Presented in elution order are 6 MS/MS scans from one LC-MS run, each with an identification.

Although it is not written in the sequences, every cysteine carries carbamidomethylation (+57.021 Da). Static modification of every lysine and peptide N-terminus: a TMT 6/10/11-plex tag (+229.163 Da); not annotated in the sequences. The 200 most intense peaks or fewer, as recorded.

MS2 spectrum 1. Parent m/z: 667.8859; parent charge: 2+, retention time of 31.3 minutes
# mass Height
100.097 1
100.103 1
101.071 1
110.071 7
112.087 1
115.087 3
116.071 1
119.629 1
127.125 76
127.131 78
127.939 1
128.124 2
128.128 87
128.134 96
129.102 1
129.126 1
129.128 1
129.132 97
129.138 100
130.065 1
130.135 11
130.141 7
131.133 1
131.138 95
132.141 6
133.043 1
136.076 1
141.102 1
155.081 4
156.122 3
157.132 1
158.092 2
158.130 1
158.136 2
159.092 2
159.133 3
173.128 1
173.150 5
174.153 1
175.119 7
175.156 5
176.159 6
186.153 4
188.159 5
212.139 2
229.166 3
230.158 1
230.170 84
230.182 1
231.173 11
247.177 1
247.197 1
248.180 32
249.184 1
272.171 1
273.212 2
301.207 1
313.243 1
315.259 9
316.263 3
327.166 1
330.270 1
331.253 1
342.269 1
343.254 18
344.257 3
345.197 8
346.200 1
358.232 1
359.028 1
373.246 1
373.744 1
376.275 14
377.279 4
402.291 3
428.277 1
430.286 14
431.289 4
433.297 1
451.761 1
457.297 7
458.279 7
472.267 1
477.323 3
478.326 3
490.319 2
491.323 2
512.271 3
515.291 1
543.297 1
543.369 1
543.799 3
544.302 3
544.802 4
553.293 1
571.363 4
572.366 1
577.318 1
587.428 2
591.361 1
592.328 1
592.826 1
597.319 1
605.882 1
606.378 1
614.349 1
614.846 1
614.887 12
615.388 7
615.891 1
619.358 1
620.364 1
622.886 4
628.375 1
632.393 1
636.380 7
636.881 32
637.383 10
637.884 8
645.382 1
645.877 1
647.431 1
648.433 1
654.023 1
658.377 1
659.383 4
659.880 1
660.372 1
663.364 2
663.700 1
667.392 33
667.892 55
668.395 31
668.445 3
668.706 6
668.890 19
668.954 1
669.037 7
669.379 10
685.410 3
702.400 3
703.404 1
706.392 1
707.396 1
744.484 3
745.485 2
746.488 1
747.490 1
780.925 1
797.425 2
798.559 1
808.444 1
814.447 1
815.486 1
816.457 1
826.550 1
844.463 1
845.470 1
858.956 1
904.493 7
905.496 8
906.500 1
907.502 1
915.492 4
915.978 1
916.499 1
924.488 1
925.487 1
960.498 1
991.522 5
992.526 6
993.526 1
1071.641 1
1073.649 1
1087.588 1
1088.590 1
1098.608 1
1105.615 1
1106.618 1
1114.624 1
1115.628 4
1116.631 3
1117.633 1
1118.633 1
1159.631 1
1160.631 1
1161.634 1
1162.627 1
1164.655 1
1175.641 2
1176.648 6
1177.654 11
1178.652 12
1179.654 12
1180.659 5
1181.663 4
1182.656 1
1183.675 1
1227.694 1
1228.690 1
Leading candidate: LSPTSENK via the M+1 peak
ID confidence: 90%
Mods: only the fixed ones
Cleavages seen: 6 of 7
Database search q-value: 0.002
Interpreted peaks: 376.275 [y1], 490.319 [y2], 619.358 [y3], 706.392 [y4], 904.493 [y6], 991.522 [y7], 343.254 [b1], 430.286 [b2], 844.463 [b6], 315.259 [a1], 402.291 [a2], 667.392 [precursor++], 230.170 [tag ion], 127.125 [tag reporter], 127.131 [tag reporter], 128.124 [tag reporter], 128.128 [tag reporter], 128.134 [tag reporter], 129.126 [tag reporter], 129.128 [tag reporter], 129.132 [tag reporter], 129.138 [tag reporter], 130.135 [tag reporter], 130.141 [tag reporter], 131.133 [tag reporter], 131.138 [tag reporter], 132.141 [tag reporter isotope], 231.173 [tag ion isotope], 316.263 [a1 isotope], 344.257 [b1 isotope], 377.279 [y1 isotope], 431.289 [b2 isotope], 620.364 [y3 isotope], 667.892 [precursor++ isotope], 668.395 [precursor++ 2nd isotope], 707.396 [y4 isotope], 845.470 [b6 isotope], 905.496 [y6 isotope], 906.500 [y6 2nd isotope], 907.502 [y6 3rd isotope], 992.526 [y7 isotope], 993.526 [y7 2nd isotope]

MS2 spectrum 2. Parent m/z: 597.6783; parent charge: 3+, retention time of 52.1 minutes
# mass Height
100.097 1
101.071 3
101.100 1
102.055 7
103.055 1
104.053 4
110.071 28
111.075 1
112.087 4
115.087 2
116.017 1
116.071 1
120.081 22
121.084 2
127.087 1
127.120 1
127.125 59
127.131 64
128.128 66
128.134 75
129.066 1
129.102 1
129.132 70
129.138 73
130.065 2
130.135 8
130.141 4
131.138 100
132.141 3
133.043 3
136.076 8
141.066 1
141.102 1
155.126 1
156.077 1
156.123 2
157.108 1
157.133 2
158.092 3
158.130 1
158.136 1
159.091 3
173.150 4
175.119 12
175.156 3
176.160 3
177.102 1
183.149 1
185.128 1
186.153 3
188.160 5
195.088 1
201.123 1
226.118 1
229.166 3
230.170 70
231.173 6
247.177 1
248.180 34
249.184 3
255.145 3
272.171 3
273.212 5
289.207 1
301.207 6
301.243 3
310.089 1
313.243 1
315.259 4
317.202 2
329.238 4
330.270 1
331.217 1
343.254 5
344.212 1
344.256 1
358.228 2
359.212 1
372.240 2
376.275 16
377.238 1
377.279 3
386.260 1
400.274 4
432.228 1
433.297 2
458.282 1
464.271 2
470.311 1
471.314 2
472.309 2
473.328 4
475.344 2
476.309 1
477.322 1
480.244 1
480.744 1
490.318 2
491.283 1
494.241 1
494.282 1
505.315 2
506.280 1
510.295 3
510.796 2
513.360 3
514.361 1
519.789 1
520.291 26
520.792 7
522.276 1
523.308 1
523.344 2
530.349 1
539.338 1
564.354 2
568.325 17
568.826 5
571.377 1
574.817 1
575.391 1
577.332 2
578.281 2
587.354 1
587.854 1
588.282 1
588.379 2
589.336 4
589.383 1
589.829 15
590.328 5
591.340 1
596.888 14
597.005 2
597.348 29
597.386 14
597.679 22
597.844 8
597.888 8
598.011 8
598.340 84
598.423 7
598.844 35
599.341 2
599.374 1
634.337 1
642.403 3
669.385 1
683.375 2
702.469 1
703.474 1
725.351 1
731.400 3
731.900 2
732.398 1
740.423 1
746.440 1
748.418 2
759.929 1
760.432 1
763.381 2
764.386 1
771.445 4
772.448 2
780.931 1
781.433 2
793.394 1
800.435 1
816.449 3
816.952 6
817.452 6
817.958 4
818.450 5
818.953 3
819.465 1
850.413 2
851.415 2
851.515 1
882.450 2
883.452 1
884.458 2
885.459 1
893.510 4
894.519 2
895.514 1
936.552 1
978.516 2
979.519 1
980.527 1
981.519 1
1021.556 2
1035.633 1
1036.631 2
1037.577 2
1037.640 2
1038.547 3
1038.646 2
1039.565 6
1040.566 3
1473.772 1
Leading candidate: VALEEFENKPR via the M+1 peak
ID confidence: 85%
Mods: only the fixed ones
Cleavages seen: 8 of 10
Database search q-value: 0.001
Interpreted peaks: 175.119 [y1], 272.171 [y2], 372.240 [y4++], 510.295 [y6++], 574.817 [y7++], 731.400 [y10++], 329.238 [b1], 400.274 [b2], 513.360 [b3], 642.403 [b4], 771.445 [b5], 759.929 [b9++], 157.108 [y1-H2O], 158.092 [y1-NH3], 255.145 [y2-NH3], 301.243 [a1], 591.340 [precursor-H2O+++], 597.348 [precursor+++], 895.514 [precursor++], 102.055 [immonium E], 112.087 [immonium R-NH3], 120.081 [immonium F], 230.170 [tag ion], 127.120 [tag reporter], 127.125 [tag reporter], 127.131 [tag reporter], 128.128 [tag reporter], 128.134 [tag reporter], 129.132 [tag reporter], 129.138 [tag reporter], 130.135 [tag reporter], 130.141 [tag reporter], 131.138 [tag reporter], 121.084 [immonium F isotope], 132.141 [tag reporter isotope], 231.173 [tag ion isotope], 510.796 [y6++ isotope], 514.361 [b3 isotope], 597.679 [precursor+++ isotope], 598.011 [precursor+++ 2nd isotope], 731.900 [y10++ isotope], 732.398 [y10++ 2nd isotope], 760.432 [b9++ isotope], 772.448 [b5 isotope]

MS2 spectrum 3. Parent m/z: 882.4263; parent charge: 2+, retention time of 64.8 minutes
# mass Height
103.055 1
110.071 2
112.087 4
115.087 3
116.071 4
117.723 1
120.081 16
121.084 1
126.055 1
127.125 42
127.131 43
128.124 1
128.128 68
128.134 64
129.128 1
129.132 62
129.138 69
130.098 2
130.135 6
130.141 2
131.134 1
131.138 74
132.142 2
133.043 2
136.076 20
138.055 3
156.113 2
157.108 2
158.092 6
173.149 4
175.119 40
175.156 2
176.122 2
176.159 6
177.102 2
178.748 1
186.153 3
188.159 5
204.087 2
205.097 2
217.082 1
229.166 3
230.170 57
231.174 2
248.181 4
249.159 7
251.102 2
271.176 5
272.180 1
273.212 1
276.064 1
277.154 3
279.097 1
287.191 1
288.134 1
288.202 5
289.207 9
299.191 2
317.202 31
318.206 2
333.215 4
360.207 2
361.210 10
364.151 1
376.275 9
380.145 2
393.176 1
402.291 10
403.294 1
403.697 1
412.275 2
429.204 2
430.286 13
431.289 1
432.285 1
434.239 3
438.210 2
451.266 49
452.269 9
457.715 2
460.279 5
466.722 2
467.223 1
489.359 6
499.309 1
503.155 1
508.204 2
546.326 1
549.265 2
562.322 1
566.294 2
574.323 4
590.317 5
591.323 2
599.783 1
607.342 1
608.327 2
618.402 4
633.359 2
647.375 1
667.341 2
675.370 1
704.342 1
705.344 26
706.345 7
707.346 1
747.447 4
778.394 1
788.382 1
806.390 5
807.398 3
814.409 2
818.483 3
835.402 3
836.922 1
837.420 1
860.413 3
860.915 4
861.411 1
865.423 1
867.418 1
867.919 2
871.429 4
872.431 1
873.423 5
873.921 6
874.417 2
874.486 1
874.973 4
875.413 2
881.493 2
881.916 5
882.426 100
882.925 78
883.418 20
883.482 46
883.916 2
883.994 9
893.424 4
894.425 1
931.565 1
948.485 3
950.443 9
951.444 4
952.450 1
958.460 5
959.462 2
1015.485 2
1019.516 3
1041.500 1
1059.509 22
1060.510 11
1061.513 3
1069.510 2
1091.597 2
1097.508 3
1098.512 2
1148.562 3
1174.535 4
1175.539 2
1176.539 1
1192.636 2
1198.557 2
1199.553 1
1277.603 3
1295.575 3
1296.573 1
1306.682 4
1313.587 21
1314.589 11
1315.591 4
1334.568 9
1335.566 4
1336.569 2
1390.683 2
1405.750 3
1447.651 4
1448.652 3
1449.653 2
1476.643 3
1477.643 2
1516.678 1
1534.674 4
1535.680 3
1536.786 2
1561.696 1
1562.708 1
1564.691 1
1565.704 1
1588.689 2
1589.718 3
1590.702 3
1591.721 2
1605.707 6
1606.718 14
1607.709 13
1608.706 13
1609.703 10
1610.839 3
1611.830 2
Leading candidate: SICDTSGFTDYIR
ID confidence: 99%
Mods: only the fixed ones
Cleavages seen: 12 of 12
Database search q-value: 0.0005
Interpreted peaks: 175.119 [y1], 288.202 [y2], 451.266 [y3], 566.294 [y4], 667.341 [y5], 814.409 [y6], 871.429 [y7], 958.460 [y8], 1059.509 [y9], 1174.535 [y10], 1334.568 [y11], 1447.651 [y12], 317.202 [b1], 430.286 [b2], 590.317 [b3], 705.344 [b4], 806.390 [b5], 893.424 [b6], 950.443 [b7], 1097.508 [b8], 1198.557 [b9], 1313.587 [b10], 1476.643 [b11], 157.108 [y1-H2O], 158.092 [y1-NH3], 271.176 [y2-NH3], 434.239 [y3-NH3], 549.265 [y4-NH3], 1041.500 [y9-H2O], 412.275 [b2-H2O], 788.382 [b5-H2O], 1295.575 [b10-H2O], 289.207 [a1], 402.291 [a2], 562.322 [a3], 778.394 [a5], 865.423 [a6], 1069.510 [a8], 1448.652 [a11], 873.423 [precursor-H2O++], 882.426 [precursor++], 177.102 [int. GF-CO], 205.097 [int. GF], 217.082 [int. DT], 249.159 [int. YI-CO], 251.102 [int. DY-CO], 276.064 [int. CD], 277.154 [int. YI], 279.097 [int. DY], 364.151 [int. FTD], 380.145 [int. TDY], 393.176 [int. TSGF], 112.087 [immonium R-NH3], 120.081 [immonium F], 133.043 [immonium C(cam)], 136.076 [immonium Y], 230.170 [tag ion], 127.125 [tag reporter], 127.131 [tag reporter], 128.124 [tag reporter], 128.128 [tag reporter], 128.134 [tag reporter], 129.128 [tag reporter], 129.132 [tag reporter], 129.138 [tag reporter], 130.135 [tag reporter], 130.141 [tag reporter], 131.134 [tag reporter], 131.138 [tag reporter], 121.084 [immonium F isotope], 132.142 [tag reporter isotope], 176.122 [y1 isotope], 231.174 [tag ion isotope], 272.180 [y2-NH3 isotope], 318.206 [b1 isotope], 403.294 [a2 isotope], 431.289 [b2 isotope], 452.269 [y3 isotope], 591.323 [b3 isotope], 706.345 [b4 isotope], 707.346 [b4 2nd isotope], 807.398 [b5 isotope], 872.431 [y7 isotope], 873.921 [precursor-H2O++ isotope], 874.417 [precursor-H2O++ 2nd isotope], 882.925 [precursor++ isotope], 883.418 [precursor++ 2nd isotope], 883.916 [precursor++ 3rd isotope], 894.425 [b6 isotope], 951.444 [b7 isotope], 952.450 [b7 2nd isotope], 959.462 [y8 isotope], 1060.510 [y9 isotope], 1061.513 [y9 2nd isotope], 1098.512 [b8 isotope], 1175.539 [y10 isotope], 1176.539 [y10 2nd isotope], 1199.553 [b9 isotope], 1296.573 [b10-H2O isotope], 1314.589 [b10 isotope], 1315.591 [b10 2nd isotope], 1335.566 [y11 isotope], 1336.569 [y11 2nd isotope], 1449.653 [a11 isotope], 1477.643 [b11 isotope]

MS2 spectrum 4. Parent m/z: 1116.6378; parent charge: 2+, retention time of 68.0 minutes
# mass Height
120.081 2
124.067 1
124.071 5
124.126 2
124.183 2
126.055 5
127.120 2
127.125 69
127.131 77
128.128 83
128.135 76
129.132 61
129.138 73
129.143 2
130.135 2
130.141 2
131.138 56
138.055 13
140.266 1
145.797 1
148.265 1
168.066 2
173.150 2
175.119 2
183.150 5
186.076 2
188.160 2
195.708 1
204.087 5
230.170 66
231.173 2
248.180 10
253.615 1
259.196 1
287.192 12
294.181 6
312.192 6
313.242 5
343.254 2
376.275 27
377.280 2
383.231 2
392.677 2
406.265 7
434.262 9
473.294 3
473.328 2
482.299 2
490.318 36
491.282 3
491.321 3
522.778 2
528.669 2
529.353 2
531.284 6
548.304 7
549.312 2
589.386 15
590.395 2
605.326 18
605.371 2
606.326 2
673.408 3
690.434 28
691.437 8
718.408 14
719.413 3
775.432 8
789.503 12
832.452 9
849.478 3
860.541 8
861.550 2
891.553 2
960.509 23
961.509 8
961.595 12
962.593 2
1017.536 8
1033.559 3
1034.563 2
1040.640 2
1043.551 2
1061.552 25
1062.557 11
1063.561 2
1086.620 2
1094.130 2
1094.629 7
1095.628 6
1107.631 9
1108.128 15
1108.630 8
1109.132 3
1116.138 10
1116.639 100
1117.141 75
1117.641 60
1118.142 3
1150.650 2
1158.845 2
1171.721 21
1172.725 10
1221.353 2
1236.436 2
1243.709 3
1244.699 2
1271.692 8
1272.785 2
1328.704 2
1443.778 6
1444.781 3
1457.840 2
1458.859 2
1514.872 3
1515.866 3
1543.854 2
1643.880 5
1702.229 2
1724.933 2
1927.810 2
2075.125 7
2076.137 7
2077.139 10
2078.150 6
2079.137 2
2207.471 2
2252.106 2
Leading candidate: GFGGGLGGQTPITAVTVNK
ID confidence: 99%
Mods: only the fixed ones
Cleavages seen: 17 of 18
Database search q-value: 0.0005
Interpreted peaks: 376.275 [y1], 490.318 [y2], 589.386 [y3], 690.434 [y4], 789.503 [y5], 860.541 [y6], 961.595 [y7], 1171.721 [y9], 1457.840 [y12], 1514.872 [y13], 287.192 [b1], 434.262 [b2], 491.282 [b3], 548.304 [b4], 605.326 [b5], 718.408 [b6], 775.432 [b7], 832.452 [b8], 960.509 [b9], 1061.552 [b10], 1271.692 [b12], 1443.778 [b14], 1643.880 [b16], 473.294 [y2-NH3], 673.408 [y4-NH3], 1043.551 [b10-H2O], 259.196 [a1], 406.265 [a2], 1033.559 [a10], 1107.631 [precursor-H2O++], 1108.128 [precursor-NH3++], 1116.639 [precursor++], 294.181 [int. TPI-H2O], 312.192 [int. TPI], 383.231 [int. PITA], 482.299 [int. PITAV], 120.081 [immonium F], 230.170 [tag ion], 127.120 [tag reporter], 127.125 [tag reporter], 127.131 [tag reporter], 128.128 [tag reporter], 128.135 [tag reporter], 129.132 [tag reporter], 129.138 [tag reporter], 129.143 [tag reporter], 130.135 [tag reporter], 130.141 [tag reporter], 131.138 [tag reporter], 231.173 [tag ion isotope], 377.280 [y1 isotope], 491.321 [y2 isotope], 549.312 [b4 isotope], 590.395 [y3 isotope], 606.326 [b5 isotope], 691.437 [y4 isotope], 719.413 [b6 isotope], 861.550 [y6 isotope], 961.509 [b9 isotope], 962.593 [y7 isotope], 1034.563 [a10 isotope], 1062.557 [b10 isotope], 1063.561 [b10 2nd isotope], 1108.630 [precursor-NH3++ isotope], 1109.132 [precursor-NH3++ 2nd isotope], 1117.141 [precursor++ isotope], 1117.641 [precursor++ 2nd isotope], 1118.142 [precursor++ 3rd isotope], 1172.725 [y9 isotope], 1444.781 [b14 isotope], 1515.866 [y13 isotope]

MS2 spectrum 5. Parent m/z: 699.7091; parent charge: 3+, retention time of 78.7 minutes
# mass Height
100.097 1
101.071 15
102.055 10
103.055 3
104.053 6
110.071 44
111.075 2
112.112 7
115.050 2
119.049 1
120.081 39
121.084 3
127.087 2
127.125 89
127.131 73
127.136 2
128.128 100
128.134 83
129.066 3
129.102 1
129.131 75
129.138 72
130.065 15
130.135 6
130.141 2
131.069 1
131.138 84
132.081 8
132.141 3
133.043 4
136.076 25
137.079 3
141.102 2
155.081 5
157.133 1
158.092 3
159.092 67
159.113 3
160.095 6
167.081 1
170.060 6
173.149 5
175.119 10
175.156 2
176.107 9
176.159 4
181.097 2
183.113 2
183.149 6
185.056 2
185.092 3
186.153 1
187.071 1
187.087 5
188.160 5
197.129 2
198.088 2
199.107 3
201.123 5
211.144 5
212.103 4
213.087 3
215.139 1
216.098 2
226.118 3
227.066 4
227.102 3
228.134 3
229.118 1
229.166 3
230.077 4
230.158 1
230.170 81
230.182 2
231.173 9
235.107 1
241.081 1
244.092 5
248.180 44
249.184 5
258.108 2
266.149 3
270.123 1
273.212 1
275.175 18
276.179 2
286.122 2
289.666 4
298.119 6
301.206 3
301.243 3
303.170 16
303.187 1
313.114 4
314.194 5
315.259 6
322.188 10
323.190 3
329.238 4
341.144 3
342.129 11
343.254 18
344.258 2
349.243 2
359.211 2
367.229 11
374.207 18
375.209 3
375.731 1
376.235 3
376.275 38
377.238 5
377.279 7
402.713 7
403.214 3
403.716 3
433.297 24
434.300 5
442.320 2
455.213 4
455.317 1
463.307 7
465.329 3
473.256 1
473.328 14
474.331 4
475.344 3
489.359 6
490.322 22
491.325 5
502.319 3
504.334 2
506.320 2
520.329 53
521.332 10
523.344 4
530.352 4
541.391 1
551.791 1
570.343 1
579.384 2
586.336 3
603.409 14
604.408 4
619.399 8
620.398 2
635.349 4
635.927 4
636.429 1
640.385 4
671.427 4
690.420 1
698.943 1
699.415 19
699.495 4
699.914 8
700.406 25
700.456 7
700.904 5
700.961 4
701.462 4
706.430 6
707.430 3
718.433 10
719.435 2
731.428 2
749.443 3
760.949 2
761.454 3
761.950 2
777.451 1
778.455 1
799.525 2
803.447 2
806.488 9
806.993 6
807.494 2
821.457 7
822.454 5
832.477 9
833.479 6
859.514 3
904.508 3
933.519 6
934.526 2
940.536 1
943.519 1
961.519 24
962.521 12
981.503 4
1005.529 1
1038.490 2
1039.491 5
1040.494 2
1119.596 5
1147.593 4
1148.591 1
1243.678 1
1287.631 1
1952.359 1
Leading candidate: IFIN[Deamidated]NEWQDSVSGK via the M+1 peak
ID confidence: 90%
Mods: deamidation on N4
Cleavages seen: 13 of 13
Interpreted peaks: 376.275 [y1], 433.297 [y2], 520.329 [y3], 619.399 [y4], 706.430 [y5], 821.457 [y6], 343.254 [b1], 490.322 [b2], 603.409 [b3], 718.433 [b4], 832.477 [b5], 961.519 [b6], 1147.593 [b7], 502.319 [y3-H2O], 803.447 [y6-H2O], 315.259 [a1], 933.519 [a6], 1119.596 [a7], 101.071 [immonium Q], 102.055 [immonium E], 120.081 [immonium F], 159.092 [immonium W], 230.170 [tag ion], 127.125 [tag reporter], 127.131 [tag reporter], 127.136 [tag reporter], 128.128 [tag reporter], 128.134 [tag reporter], 129.131 [tag reporter], 129.138 [tag reporter], 130.135 [tag reporter], 130.141 [tag reporter], 131.138 [tag reporter], 121.084 [immonium F isotope], 132.141 [tag reporter isotope], 160.095 [immonium W isotope], 231.173 [tag ion isotope], 344.258 [b1 isotope], 377.279 [y1 isotope], 434.300 [y2 isotope], 491.325 [b2 isotope], 521.332 [y3 isotope], 604.408 [b3 isotope], 620.398 [y4 isotope], 707.430 [y5 isotope], 719.435 [b4 isotope], 822.454 [y6 isotope], 833.479 [b5 isotope], 934.526 [a6 isotope], 962.521 [b6 isotope], 1148.591 [b7 isotope]

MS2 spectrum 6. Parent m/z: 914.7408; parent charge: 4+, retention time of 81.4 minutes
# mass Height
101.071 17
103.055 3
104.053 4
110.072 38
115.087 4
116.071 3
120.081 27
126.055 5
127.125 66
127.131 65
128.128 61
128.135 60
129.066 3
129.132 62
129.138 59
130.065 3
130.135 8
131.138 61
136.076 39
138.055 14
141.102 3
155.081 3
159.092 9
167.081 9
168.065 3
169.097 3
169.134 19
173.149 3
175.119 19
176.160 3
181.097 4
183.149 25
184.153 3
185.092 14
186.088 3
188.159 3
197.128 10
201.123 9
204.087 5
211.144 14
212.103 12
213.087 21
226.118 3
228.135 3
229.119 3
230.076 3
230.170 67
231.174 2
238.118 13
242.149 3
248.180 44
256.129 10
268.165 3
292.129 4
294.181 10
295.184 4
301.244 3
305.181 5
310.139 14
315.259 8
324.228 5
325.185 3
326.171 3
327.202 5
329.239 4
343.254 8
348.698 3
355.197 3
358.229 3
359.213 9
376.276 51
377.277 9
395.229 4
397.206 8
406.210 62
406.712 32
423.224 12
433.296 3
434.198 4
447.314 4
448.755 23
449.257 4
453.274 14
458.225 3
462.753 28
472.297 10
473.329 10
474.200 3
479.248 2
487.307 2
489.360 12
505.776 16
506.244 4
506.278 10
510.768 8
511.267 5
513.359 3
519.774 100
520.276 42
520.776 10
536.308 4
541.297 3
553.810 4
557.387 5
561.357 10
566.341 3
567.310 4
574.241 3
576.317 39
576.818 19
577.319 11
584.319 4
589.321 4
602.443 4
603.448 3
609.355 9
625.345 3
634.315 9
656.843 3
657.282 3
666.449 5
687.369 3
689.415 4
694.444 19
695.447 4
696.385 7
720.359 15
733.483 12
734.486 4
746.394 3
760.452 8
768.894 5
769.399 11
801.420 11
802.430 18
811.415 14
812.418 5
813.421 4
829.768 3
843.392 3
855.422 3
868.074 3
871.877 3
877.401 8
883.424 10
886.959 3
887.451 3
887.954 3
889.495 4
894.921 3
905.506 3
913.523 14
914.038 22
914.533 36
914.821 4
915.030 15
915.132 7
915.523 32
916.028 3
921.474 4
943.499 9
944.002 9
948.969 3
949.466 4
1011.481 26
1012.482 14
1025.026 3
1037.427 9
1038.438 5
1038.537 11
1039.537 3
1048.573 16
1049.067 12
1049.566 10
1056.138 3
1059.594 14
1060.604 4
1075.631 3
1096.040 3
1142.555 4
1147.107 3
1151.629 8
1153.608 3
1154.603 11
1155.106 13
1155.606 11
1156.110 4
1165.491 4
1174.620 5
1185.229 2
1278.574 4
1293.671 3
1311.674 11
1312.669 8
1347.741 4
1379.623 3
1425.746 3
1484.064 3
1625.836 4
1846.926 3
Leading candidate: EIHSDINLPVPDPILFSNLHDGLEAQNAK via the M+1 peak
ID confidence: 99%
Mods: only the fixed ones
Cleavages seen: 22 of 28
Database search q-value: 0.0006
Interpreted peaks: 376.276 [y1], 447.314 [y2], 561.357 [y3], 689.415 [y4], 760.452 [y5], 889.495 [y6], 1059.594 [y8], 1174.620 [y9], 1311.674 [y10], 1625.836 [y13], 886.959 [y14++], 943.499 [y15++], 1048.573 [y17++], 1154.603 [y19++], 359.213 [b1], 472.297 [b2], 609.355 [b3], 305.181 [b3++], 696.385 [b4], 348.698 [b4++], 811.415 [b5], 406.210 [b5++], 462.753 [b6++], 1038.537 [b7], 519.774 [b7++], 1151.629 [b8], 576.317 [b8++], 1347.741 [b10], 1293.671 [y10-H2O], 397.206 [b5-H2O++], 510.768 [b7-H2O++], 567.310 [b8-H2O++], 169.134 [int. PV-CO], 183.149 [int. LP-CO], 185.092 [int. PD-CO], 186.088 [int. NA], 197.128 [int. PV], 201.123 [int. DI-CO], 211.144 [int. LP], 213.087 [int. PD], 228.135 [int. IN], 229.119 [int. DI], 294.181 [int. PVP], 310.139 [int. PDP], 324.228 [int. PIL], 325.185 [int. NLP], 326.171 [int. DPI], 423.224 [int. PDPI], 536.308 [int. PDPIL], 101.071 [immonium Q], 110.072 [immonium H], 120.081 [immonium F], 230.170 [tag ion], 127.125 [tag reporter], 127.131 [tag reporter], 128.128 [tag reporter], 128.135 [tag reporter], 129.132 [tag reporter], 129.138 [tag reporter], 130.135 [tag reporter], 131.138 [tag reporter], 184.153 [int. LP-CO isotope], 231.174 [tag ion isotope], 295.184 [int. PVP isotope], 377.277 [y1 isotope], 406.712 [b5++ isotope], 511.267 [b7-H2O++ isotope], 520.276 [b7++ isotope], 520.776 [b7++ 2nd isotope], 576.818 [b8++ isotope], 577.319 [b8++ 2nd isotope], 812.418 [b5 isotope], 813.421 [b5 2nd isotope], 944.002 [y15++ isotope], 1039.537 [b7 isotope], 1049.067 [y17++ isotope], 1049.566 [y17++ 2nd isotope], 1060.604 [y8 isotope], 1155.106 [y19++ isotope], 1155.606 [y19++ 2nd isotope], 1156.110 [y19++ 3rd isotope], 1312.669 [y10 isotope]

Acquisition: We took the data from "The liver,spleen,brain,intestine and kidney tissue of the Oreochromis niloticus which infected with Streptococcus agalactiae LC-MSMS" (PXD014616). Source species: Oreochromis niloticus niloticus. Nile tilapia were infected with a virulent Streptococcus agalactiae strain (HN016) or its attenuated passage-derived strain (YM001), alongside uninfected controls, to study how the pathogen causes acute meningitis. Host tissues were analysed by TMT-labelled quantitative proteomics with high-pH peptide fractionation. The sample: fraction: 10. The digesting enzyme was trypsin. Fragmentation by HCD; spectra measured on Q Exactive.